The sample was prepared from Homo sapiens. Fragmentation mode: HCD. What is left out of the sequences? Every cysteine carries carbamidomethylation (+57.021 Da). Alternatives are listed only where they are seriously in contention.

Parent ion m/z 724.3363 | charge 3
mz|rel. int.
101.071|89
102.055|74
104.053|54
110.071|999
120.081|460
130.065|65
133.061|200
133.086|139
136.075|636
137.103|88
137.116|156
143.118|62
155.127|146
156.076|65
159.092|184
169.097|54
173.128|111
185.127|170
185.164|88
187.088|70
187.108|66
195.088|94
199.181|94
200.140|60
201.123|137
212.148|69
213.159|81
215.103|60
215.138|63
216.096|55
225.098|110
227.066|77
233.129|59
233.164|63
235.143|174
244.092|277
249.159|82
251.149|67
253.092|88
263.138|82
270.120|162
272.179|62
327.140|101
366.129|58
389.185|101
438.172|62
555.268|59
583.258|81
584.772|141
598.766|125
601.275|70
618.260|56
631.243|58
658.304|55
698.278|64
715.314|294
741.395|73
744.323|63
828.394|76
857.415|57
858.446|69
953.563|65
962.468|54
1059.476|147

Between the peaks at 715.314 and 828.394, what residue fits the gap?
That is a gap of 113.080, so it matches leucine or isoleucine (L/I) (residue mass 113.084).

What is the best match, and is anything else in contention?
{"DQYSHLLSDHFLPYQGHN": "99%"}

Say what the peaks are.
101.07 is imm. Q | 110.07 is imm. H | 120.08 is imm. F | 133.06 is y1+ | 136.08 is imm. Y | 173.13 is LS-CO internal | 195.09 is GH internal | 201.12 is LS internal | 216.10 is a2+ | 225.10 is SH internal | 227.07 is b2-NH3+ | 244.09 is b2+ | 251.15 is HL internal | 253.09 is y2-NH3+ | 270.12 is y2+ | 327.14 is y3+ | 438.17 is y4-NH3+ | 583.26 is PYQGH internal | 598.77 is b10++ | 618.26 is y5+ | 631.24 is b5+ | 698.28 is y6-NH3+ | 715.31 is y6+ | 744.32 is b6+ | 828.39 is y7+ | 857.42 is b7+ | 1059.48 is b9+